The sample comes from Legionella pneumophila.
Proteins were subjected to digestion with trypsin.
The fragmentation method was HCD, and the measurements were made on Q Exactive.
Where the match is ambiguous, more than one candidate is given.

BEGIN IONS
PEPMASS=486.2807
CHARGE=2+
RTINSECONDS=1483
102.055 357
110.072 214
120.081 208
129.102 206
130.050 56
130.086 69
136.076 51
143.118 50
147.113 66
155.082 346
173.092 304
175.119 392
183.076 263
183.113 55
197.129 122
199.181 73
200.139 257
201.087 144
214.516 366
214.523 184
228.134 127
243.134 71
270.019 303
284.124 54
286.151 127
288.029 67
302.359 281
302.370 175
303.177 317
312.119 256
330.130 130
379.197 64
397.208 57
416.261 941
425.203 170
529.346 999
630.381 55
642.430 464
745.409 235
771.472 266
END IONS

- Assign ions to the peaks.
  {"175.119": "y1 +R", "303.177": "y2 +Q", "416.261": "y3 +I", "529.346": "y4 +L", "642.430": "y5 +L", "771.472": "y6 +E", "201.087": "b2 +EA", "330.130": "b3 +E", "286.151": "y2-NH3", "183.076": "b2-H2O", "312.119": "b3-H2O", "425.203": "b4-H2O", "102.055": "a1", "173.092": "a2", "243.134": "EL internal"}

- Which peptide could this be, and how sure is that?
  EAELLIQR
Estimated probability: 99%

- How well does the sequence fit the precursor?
  Error +2.2 ppm vs. calculated m/z 486.2796.

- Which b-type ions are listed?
  b2 and b3.